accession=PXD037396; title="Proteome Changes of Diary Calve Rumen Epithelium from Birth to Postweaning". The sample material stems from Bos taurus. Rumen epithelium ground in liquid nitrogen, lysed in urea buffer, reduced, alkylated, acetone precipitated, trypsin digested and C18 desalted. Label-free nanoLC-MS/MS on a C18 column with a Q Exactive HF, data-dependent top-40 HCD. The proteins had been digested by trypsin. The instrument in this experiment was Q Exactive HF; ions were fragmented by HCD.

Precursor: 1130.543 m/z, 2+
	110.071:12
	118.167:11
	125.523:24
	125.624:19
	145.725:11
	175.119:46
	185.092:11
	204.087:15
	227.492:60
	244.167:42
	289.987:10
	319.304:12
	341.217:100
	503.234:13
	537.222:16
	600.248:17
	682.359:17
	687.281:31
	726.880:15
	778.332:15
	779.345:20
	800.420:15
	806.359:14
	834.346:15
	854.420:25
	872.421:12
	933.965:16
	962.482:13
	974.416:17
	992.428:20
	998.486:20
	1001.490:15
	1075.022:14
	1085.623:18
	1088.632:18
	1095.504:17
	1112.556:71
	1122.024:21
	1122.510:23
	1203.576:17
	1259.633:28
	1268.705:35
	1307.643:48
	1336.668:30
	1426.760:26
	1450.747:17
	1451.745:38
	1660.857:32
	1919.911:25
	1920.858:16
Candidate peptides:
  METTHSFGTPSISVSTQQPPK (fairly confident)
PTMs: none; Chemical formula: C97H154N26O34S; Calculated mass: 2259.0841 Da; Bond coverage: 6 of 20; Source protein: LIM domain containing preferred translocation partner in lipoma (LPP, E1BMD6); Position in protein: 23-43; Residues whose order the peaks leave open: M1-H5, G8-T9, P10-Q18, P20-K21
Labelled peaks:
	110.071:12 (imm(H))
	118.167:11 (?)
	125.523:24 (?)
	125.624:19 (?)
	145.725:11 (?)
	175.119:46 (?)
	185.092:11 (?)
	204.087:15 (?)
	227.492:60 (?)
	244.167:42 (y2+)
	289.987:10 (?)
	319.304:12 (?)
	341.217:100 (y3+)
	503.234:13 (?)
	537.222:16 (?)
	600.248:17 (b5+)
	682.359:17 (?)
	687.281:31 (b6+)
	726.880:15 (?)
	778.332:15 (?)
	779.345:20 (?)
	800.420:15 (?)
	806.359:14 (a7+)
	834.346:15 (b7+)
	854.420:25 (?)
	872.421:12 (?)
	933.965:16 (?)
	962.482:13 (?)
	974.416:17 (b9-H2O+)
	992.428:20 (b9+)
	998.486:20 (?)
	1001.490:15 (?)
	1075.022:14 (?)
	1085.623:18 (?)
	1088.632:18 (?)
	1095.504:17 (?)
	1112.556:71 (?)
	1122.024:21 (parent-NH3++)
	1122.510:23 (?)
	1203.576:17 (?)
	1259.633:28 (?)
	1268.705:35 (y12+)
	1307.643:48 (?)
	1336.668:30 (?)
	1426.760:26 (y14+)
	1450.747:17 (?)
	1451.745:38 (?)
	1660.857:32 (y16+)
	1919.911:25 (b18+)
	1920.858:16 (?)